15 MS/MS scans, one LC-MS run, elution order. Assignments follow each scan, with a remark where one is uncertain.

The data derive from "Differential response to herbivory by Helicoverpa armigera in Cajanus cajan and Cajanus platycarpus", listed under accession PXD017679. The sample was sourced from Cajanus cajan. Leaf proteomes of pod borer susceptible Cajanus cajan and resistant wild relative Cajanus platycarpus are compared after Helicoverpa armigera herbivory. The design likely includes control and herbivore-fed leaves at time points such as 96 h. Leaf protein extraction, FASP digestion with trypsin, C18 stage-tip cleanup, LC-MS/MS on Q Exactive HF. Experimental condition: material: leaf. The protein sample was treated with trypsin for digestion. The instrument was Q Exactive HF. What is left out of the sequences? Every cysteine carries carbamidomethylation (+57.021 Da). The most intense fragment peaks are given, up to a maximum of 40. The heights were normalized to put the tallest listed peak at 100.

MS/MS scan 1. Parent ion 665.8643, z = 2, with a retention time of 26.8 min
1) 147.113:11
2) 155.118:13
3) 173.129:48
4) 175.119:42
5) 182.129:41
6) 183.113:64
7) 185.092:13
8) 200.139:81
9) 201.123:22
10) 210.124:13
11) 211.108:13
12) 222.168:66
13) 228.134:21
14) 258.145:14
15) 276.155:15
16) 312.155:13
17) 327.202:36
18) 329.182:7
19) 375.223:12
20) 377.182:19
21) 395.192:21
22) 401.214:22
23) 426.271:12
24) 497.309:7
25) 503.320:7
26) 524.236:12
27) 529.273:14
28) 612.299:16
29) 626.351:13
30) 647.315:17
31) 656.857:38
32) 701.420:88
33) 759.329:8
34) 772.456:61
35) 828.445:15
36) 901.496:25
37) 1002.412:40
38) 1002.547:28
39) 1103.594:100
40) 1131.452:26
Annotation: y1+ 147.113, y2+ 276.155, y3+ 375.223, y4+ 503.320, y6+ 701.420, y7+ 772.456, y8+ 901.496, y9+ 1002.547, y10+ 1103.594, b2+ 228.134, b3+ 329.182, y2-H2O+ 258.145, b2-H2O+ 210.124, b2-NH3+ 211.108, b3-NH3+ 312.155, b6-H2O+ 612.299, a2+ 200.139, parent-H2O++ 656.857, internal VT-CO 173.129, internal VT-H2O 183.113, internal VT 201.123, internal PTK 327.202, internal PTKV 426.271
Best match: QVTTEAPTKVEK
P(correct): 0.99
Runners-up: -
Modifications: none; Share of listed intensity explained: 66%; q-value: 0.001; From protein: Ferredoxin--NADP reductase, chloroplastic (KK1_013115, A0A151TIC0); Species: Cajanus cajan; Neutral mass: 1329.714 Da; Specificity: one end was not made by the enzyme; Residues the ladder does not order: Q1-V2, P7-T8

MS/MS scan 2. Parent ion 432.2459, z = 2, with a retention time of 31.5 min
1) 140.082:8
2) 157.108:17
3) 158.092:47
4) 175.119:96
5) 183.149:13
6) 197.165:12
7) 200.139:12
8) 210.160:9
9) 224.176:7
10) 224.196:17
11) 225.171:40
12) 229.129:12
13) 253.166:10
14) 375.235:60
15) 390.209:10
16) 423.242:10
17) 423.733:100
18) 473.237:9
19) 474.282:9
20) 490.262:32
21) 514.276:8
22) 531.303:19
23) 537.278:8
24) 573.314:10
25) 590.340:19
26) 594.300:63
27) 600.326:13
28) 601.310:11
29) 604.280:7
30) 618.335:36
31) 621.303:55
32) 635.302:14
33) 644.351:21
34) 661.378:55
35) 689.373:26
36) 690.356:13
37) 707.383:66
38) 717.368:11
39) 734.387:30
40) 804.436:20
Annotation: y1+ 175.119, y4+ 390.209, y5+ 537.278, y6+ 594.300, y7+ 707.383, b4+ 474.282, b5+ 531.303, b6+ 618.335, b7+ 689.373, y1-H2O+ 157.108, y1-NH3+ 158.092, y2-NH3+ 229.129, y7-NH3+ 690.356, b2-NH3+ 253.166, b5-NH3+ 514.276, b6-H2O+ 600.326, b6-NH3+ 601.310, a6+ 590.340, a7+ 661.378, parent-H2O++ 423.242, parent-NH3++ 423.733
Best match: RLGFGSAR
P(correct): 0.99
Runners-up: -
Modifications: none; Share of listed intensity explained: 63%; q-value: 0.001; From protein: peptide-methionine (S)-S-oxide reductase (KK1_006026, A0A151U2A2); Species: Cajanus cajan; Neutral mass: 862.477 Da; Specificity: one end was not made by the enzyme; Residues the ladder does not order: none

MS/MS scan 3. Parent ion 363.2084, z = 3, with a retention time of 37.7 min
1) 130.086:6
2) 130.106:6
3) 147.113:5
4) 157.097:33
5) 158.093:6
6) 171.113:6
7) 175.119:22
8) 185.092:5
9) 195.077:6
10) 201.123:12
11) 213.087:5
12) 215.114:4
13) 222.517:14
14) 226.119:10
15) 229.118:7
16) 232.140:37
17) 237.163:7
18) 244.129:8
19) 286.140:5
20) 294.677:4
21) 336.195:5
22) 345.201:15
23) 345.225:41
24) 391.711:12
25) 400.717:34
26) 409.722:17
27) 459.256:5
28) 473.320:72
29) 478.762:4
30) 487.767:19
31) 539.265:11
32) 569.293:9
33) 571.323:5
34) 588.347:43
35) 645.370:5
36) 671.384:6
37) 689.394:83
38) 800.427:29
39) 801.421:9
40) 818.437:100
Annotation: y1+ 175.119, y2+ 232.140, y4+ 473.320, y4++ 237.163, y5+ 588.347, y5++ 294.677, y6+ 689.394, y6++ 345.201, y7+ 818.437, y7++ 409.722, y8++ 459.256, y9++ 487.767, b2+ 171.113, y1-NH3+ 158.093, y2-NH3+ 215.114, y5-NH3+ 571.323, y6-H2O+ 671.384, y6-H2O++ 336.195, y7-H2O+ 800.427, y7-H2O++ 400.717, y9-H2O++ 478.762, internal GV 157.097, internal VE-CO 201.123, internal VE 229.118, internal GVE 286.140
Best match: IGVETDK(me)VGR
P(correct): 0.55
Runners-up: -
Neutral mass: 1086.603 Da

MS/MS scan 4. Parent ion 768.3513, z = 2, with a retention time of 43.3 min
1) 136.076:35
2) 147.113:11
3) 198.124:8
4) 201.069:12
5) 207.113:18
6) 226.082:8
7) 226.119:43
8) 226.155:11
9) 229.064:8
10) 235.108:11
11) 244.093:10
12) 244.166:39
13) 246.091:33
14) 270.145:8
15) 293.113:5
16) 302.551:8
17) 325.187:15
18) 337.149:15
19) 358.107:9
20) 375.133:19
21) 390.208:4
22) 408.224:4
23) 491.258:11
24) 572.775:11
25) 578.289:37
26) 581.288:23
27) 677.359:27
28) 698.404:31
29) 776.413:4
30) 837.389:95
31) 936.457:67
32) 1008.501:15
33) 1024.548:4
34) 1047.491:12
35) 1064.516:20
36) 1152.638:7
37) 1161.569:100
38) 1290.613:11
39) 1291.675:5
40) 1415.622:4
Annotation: y1+ 147.113, y7+ 776.413, y9+ 1008.501, b2+ 235.108, a2+ 207.113, imm. Y 136.076
Best match: AYYETMGESDLKK isolated at M+1
P(correct): 0.35
Runners-up: CVDNTDLNKACPK isolated at M+1, probability 0.05
More than one peptide fits the precursor and some of the fragments.
Neutral mass: 1534.688 Da (M+1 peak)

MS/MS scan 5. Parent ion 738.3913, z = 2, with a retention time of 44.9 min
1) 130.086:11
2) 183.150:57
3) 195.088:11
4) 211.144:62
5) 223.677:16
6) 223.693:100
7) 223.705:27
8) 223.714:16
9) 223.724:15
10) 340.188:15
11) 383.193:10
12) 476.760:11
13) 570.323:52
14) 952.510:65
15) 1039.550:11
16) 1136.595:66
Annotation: y6+ 570.323, y10+ 952.510, y10++ 476.760, y11+ 1039.550, y12+ 1136.595, b2+ 211.144, b3+ 340.188, y1-NH3+ 130.086, a2+ 183.150, internal PGVE 383.193
Best match: PIEPSPGVEPSPAAK
P(correct): 0.90
Runners-up: -
Modifications: none; Share of listed intensity explained: 66%; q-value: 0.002; From protein: allene-oxide cyclase (KK1_040921, A0A151R5N4); Species: Cajanus cajan; Neutral mass: 1474.768 Da; Residues the ladder does not order: P1-I2, P6-E9, P10-K15

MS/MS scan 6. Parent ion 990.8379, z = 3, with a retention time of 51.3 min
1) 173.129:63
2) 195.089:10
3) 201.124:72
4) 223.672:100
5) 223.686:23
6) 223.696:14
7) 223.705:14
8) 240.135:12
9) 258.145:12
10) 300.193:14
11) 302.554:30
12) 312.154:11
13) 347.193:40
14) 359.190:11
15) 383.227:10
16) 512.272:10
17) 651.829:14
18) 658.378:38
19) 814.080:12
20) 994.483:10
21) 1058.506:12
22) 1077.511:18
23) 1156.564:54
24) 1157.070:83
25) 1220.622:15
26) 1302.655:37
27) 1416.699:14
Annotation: y3+ 347.193, y11+ 1077.511, y13+ 1302.655, y13++ 651.829, y14+ 1416.699, y20++ 1058.506, y22++ 1156.564, y23++ 1220.622, b2+ 201.124, b3+ 300.193, b6+ 658.378, y2-H2O+ 258.145, b4-H2O+ 383.227, b5-H2O+ 512.272, a2+ 173.129, internal TEK 359.190, y22++ isotope 1157.070
Best match: TVVTEKPVEVNEVENPKEAASGESVAEK isolated at M+1
P(correct): 0.90
Runners-up: -
Modifications: none; Share of listed intensity explained: 69%; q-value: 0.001; From protein: Cytochrome c oxidase subunit 6B (KK1_005203, A0A151TZY7); Species: Cajanus cajan; Neutral mass: 2969.492 Da (M+1 peak); Residues the ladder does not order: T1-V2, T4-E5, P7-V8, E9-E14, P16-K17, E18-V25, A26-K28

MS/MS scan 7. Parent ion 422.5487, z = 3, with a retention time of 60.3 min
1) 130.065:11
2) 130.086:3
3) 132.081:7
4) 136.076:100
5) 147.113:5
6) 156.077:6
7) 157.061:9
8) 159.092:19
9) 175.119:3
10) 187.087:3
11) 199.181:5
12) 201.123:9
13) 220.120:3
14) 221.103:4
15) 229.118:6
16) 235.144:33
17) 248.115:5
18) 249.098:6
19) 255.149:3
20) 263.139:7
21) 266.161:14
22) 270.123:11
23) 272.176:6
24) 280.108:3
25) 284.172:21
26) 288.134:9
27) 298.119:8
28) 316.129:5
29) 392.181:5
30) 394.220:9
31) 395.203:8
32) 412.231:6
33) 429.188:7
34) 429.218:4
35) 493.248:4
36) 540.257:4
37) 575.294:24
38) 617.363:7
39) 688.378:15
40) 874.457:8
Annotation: no ion series assigned
Best match: not identified
Neutral mass: 1264.624 Da

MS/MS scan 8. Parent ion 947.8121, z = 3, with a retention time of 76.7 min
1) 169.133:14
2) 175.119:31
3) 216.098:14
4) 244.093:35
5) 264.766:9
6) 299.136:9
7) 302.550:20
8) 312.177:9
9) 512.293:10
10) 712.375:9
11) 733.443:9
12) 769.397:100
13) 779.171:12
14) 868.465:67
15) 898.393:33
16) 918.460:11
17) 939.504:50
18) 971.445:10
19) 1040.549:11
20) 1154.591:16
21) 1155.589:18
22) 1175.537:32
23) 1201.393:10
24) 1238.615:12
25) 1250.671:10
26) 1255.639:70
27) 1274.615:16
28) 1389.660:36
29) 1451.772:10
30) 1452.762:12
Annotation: y1+ 175.119, y2+ 312.177, y4+ 512.293, y6+ 712.375, y7+ 769.397, y8+ 868.465, y9+ 939.504, y10+ 1040.549, y11+ 1154.591, y12+ 1255.639, y14+ 1451.772, b3+ 244.093, b12+ 1274.615, y12-NH3+ 1238.615, a3+ 216.098, y11+ isotope 1155.589
Best match: GDALNAAYYHVVNPVTNTAVGAEVTHR isolated at M+2
P(correct): 0.99
Runners-up: -
Modifications: none; Share of listed intensity explained: 68%; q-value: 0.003; From protein: Outer plastidial membrane protein porin (KK1_008467, A0A151TQF0); Species: Cajanus cajan; Neutral mass: 2840.414 Da (M+2 peak); Residues the ladder does not order: G1-A3, L4-V12, P14-V15, A22-E23, V24-T25

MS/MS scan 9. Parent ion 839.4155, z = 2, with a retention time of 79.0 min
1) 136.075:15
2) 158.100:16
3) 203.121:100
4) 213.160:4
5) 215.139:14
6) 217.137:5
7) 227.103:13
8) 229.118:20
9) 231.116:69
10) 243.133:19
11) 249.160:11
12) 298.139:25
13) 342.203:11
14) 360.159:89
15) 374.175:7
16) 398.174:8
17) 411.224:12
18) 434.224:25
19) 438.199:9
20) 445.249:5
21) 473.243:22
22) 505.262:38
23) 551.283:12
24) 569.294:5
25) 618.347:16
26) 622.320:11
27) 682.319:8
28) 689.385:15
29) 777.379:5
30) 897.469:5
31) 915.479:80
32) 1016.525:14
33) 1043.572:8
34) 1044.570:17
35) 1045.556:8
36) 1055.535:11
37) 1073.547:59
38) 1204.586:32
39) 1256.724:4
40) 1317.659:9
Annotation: y4+ 434.224, y5+ 505.262, y6+ 618.347, y7+ 689.385, y9+ 915.479, y10+ 1016.525, y11+ 1073.547, y12+ 1204.586, b2+ 231.116, b3+ 360.159, b4+ 473.243, y9-H2O+ 897.469, y11-H2O+ 1055.535, a2+ 203.121, a4+ 445.249, internal EL-CO 215.139, internal PE 227.103, internal VE 229.118, internal EL 243.133, internal PEA 298.139, internal VEL 342.203, internal ELM 374.175, internal PEAI 411.224, internal PEAIAS 569.294
Best match: MVELMGTPEAIASAEK isolated at M+1
P(correct): 0.99
Runners-up: -
Modifications: none; Share of listed intensity explained: 83%; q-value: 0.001; From protein: Far upstream element-binding protein 2 (KK1_009560, A0A151TTG5); Species: Cajanus cajan; Neutral mass: 1676.816 Da (M+1 peak); Residues the ladder does not order: M1-V2, P8-E9, S13-K16

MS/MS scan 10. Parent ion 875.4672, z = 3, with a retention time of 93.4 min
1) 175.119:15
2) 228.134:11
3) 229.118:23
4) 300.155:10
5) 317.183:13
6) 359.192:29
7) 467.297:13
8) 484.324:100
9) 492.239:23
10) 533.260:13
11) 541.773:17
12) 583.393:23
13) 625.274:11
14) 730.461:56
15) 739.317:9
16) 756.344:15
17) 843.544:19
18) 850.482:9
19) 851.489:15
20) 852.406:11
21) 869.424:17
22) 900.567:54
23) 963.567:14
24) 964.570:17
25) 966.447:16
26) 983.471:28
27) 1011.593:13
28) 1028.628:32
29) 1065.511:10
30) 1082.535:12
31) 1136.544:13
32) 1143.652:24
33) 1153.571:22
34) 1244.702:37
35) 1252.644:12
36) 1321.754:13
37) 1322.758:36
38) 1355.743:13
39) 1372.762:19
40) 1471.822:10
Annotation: y4+ 484.324, y5+ 583.393, y6+ 730.461, y7+ 843.544, y8+ 900.567, y9+ 1028.628, y10+ 1143.652, y11+ 1244.702, y12+ 1372.762, y13+ 1471.822, b6+ 756.344, b7+ 869.424, b8+ 983.471, b8++ 492.239, b9+ 1082.535, b9++ 541.773, b10+ 1153.571, b11+ 1252.644, y4-NH3+ 467.297, y9-NH3+ 1011.593, y12-NH3+ 1355.743, b5-NH3+ 625.274, b6-NH3+ 739.317, b7-NH3+ 852.406, b8-NH3+ 966.447, b9-NH3+ 1065.511, b9-NH3++ 533.260, b10-NH3+ 1136.544, internal NI 228.134
Best match: QYHNVNINVAVQTDQGLFVPVVR(me)
P(correct): 0.35
Runners-up: -
Neutral mass: 2623.380 Da

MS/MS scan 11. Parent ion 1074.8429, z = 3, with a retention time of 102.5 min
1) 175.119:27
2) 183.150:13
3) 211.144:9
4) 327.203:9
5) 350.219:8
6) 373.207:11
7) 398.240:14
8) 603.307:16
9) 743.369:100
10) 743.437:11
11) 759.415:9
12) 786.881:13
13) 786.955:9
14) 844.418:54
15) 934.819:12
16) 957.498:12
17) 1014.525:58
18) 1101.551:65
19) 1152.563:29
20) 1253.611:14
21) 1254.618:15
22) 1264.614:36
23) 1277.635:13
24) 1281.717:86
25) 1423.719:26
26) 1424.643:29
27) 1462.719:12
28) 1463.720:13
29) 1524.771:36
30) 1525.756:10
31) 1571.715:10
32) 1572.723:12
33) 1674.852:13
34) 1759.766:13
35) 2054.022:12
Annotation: y1+ 175.119, y6+ 743.369, y7+ 844.418, y8+ 957.498, y9+ 1014.525, y10+ 1101.551, y11+ 1264.614, y12+ 1424.643, y13+ 1571.715, y15+ 1759.766, b13+ 1462.719, internal PL-CO 183.150, internal PL 211.144, b13+ isotope 1463.720, y13+ isotope 1572.723
Best match: GSPLSWQHITNQIGMFCYSGLTPEQVDR isolated at M+1
P(correct): 0.80
Runners-up: GSPLSWQHITN(deam)QIGMFCYSGLTPEQVDR, probability 0.05
The extra dalton could be deamidation or an isotope peak.
From protein: Aspartate aminotransferase (KK1_024105, A0A151TL27); Species: Cajanus cajan; Neutral mass: 3221.507 Da (M+1 peak)

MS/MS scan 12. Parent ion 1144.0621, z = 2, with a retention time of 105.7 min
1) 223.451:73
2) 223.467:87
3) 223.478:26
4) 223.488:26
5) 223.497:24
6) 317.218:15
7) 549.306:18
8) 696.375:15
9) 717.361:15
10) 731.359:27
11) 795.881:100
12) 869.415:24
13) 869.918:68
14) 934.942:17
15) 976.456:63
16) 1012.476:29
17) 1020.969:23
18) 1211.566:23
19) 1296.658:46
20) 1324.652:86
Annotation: y3+ 317.218, y5+ 549.306, y6+ 696.375, b10+ 1211.566, b11+ 1324.652, b12++ 731.359, b13++ 795.881, b14++ 869.415, b15++ 934.942, b17++ 1020.969, b16-H2O++ 976.456, a11+ 1296.658, b14++ isotope 869.918
Best match: RATGQEYYELLHEFMTAVK isolated at M+1
P(correct): 0.90
Runners-up: -
Modifications: none; Share of listed intensity explained: 65%; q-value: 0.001; From protein: Malic enzyme (KK1_016168, A0A151T3P8); Species: Cajanus cajan; Neutral mass: 2286.110 Da (M+1 peak); Residues the ladder does not order: R1-L10, V18-K19

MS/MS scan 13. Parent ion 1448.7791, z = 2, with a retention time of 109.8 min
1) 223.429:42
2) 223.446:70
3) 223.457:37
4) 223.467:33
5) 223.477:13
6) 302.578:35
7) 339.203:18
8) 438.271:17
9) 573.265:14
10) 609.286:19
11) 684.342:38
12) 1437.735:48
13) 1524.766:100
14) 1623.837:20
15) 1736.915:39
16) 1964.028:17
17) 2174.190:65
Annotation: y6+ 684.342, y13+ 1437.735, y14+ 1524.766, y15+ 1623.837, y16+ 1736.915, y19+ 1964.028, y21+ 2174.190, b6+ 609.286, internal PIGA 339.203, internal PIGAV 438.271
Best match: ALSSSYLPIGAVLVSPEVSEVIHAQSNK isolated at M+1
P(correct): 0.90
Runners-up: -
Modifications: none; Share of listed intensity explained: 61%; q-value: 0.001; From protein: Aminotransferase y4uB (KK1_021684, A0A151TM08); Species: Cajanus cajan; Neutral mass: 2895.544 Da (M+1 peak); Residues the ladder does not order: A1-Y6, P8-I9, G10-V12, P16-I22, H23-K28

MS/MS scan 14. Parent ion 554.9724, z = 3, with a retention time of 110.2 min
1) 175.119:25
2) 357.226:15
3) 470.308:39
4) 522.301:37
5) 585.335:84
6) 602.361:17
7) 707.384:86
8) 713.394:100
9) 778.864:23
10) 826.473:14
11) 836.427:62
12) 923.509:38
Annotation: y1+ 175.119, y4+ 522.301, y6+ 707.384, y7+ 836.427, b3+ 357.226, b4+ 470.308, b5+ 585.335, b6+ 713.394, b7+ 826.473
Best match: RSLLDQLENAFSIR isolated at M+1
P(correct): 0.99
Runners-up: -
Modifications: none; Share of listed intensity explained: 86%; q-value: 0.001; From protein: Xylulose kinase (KK1_009332, A0A151TSY0); Species: Cajanus cajan; Neutral mass: 1661.895 Da (M+1 peak); Residues the ladder does not order: R1-L3, N9-A10, F11-I13

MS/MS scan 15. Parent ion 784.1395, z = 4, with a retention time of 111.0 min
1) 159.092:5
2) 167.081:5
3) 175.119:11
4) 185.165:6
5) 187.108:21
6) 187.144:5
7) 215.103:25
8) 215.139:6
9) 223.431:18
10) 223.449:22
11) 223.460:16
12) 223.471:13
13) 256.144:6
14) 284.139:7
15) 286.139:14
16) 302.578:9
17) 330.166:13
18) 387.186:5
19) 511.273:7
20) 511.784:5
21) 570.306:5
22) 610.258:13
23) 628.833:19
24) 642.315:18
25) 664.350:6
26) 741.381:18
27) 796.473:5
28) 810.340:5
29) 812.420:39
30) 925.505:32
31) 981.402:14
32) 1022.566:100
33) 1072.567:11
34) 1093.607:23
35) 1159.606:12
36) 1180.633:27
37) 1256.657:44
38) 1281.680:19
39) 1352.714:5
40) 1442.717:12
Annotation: y1+ 175.119, y4+ 511.273, y5+ 642.315, y6+ 741.381, y7+ 812.420, y8+ 925.505, y9+ 1072.567, y10+ 1159.606, y11+ 1256.657, y11++ 628.833, y12++ 664.350, y13+ 1442.717, b6+ 610.258, b8+ 810.340, b10+ 981.402, internal IT-CO 187.144, internal IT 215.139, internal PW-CO 256.144, internal PW 284.139, internal TLD 330.166, imm. W 159.092
Best match: GHENATAENGPWVITLDAPSFIAVMQHAR isolated at M+1
P(correct): 0.99
Runners-up: -
Modifications: none; Share of listed intensity explained: 47%; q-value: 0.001; From protein: oligopeptidase A (KK1_012667, A0A151THA9); Species: Cajanus cajan; Neutral mass: 3132.529 Da (M+1 peak); Residues the ladder does not order: G1-T6, A7-E8, N9-G10, P11-L16, Q26-A28